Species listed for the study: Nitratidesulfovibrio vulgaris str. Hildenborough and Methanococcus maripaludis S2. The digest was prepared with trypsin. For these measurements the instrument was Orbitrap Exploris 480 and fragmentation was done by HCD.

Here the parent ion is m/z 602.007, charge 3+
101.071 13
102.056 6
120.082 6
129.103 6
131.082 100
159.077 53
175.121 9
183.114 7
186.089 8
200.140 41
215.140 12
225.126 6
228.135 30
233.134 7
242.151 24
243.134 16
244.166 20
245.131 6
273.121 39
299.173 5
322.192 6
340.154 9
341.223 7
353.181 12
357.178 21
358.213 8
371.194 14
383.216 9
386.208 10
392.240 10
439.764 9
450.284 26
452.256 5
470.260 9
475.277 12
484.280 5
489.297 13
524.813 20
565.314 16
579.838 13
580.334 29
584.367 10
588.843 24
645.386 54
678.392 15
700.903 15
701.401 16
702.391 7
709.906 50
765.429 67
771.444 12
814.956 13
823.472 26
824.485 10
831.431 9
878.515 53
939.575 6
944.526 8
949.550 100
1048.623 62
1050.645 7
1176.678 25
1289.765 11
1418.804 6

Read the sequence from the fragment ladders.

Precursor m/z = 602.007, charge = 3+, neutral mass = 1802.999 Da.

y fragments, read from the C-terminus, starting with one water and one proton (19.018):
y1 175.121: +156.103 = R
y2 322.192: +147.071 = F
y3 450.284: +128.092 = K
y4 565.314: +115.030 = D
y5 678.392: +113.078 = L/I
y6 765.429: +87.037 = S
y7 878.515: +113.086 = L/I
y8 949.550: +71.035 = A
y9 1048.623: +99.073 = V
y10 1176.678: +128.055 = Q
y11 1289.765: +113.087 = L/I
y12 1418.804: +129.039 = E
Final y -> MH+: 385.20 = an unresolved gap

b series, read from the N-terminus, starting from a proton (1.007):
b2 159.077: +158.070 = a gap that may be A + S, or G + T (this step gives no order)
b3 273.121: +114.044 = N
b4 386.208: +113.087 = L/I

Putting the steps together: [gap 158.070]NLELQVALSLDKFR. This is not a full sequence. Leu and Ile weigh the same, so both are written L.

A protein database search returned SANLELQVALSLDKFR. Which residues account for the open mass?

- SA: calculated 158.069, observed 158.070
Calculated mass 1802.989 Da; observed 1802.999 Da.

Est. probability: 99%
Assigned peaks:
| m/z | ion |
|---|---|
| 175.121 | y1 |
| 322.192 | y2 |
| 450.284 | y3 |
| 565.314 | y4 |
| 678.392 | y5 |
| 765.429 | y6 |
| 383.216 | y6++ |
| 878.515 | y7 |
| 439.764 | y7++ |
| 949.550 | y8 |
| 475.277 | y8++ |
| 1048.623 | y9 |
| 524.813 | y9++ |
| 1176.678 | y10 |
| 588.843 | y10++ |
| 1289.765 | y11 |
| 645.386 | y11++ |
| 1418.804 | y12 |
| 709.906 | y12++ |
| 823.472 | y14++ |
| 159.077 | b2 |
| 273.121 | b3 |
| 386.208 | b4 |
| 579.838 | y10-H2O++ |
| 580.334 | y10-NH3++ |
| 700.903 | y12-H2O++ |
| 701.401 | y12-NH3++ |
| 814.956 | y14-NH3++ |
| 131.082 | a2 |
| 358.213 | a4 |
| 186.089 | internal AN |
| 200.140 | internal NL-CO |
| 215.140 | internal LE-CO |
| 225.126 | internal LE-H2O |
| 228.135 | internal NL |
| 242.151 | internal LQ |
| 243.134 | internal LE |
| 299.173 | internal ANL |
| 341.223 | internal LQV |
| 357.178 | internal NLE |
| 371.194 | internal ELQ |
| 470.260 | internal NLEL |
| 484.280 | internal LELQ |
| 101.071 | imm(Q) |
| 102.056 | imm(E) |
| 120.082 | imm(F) |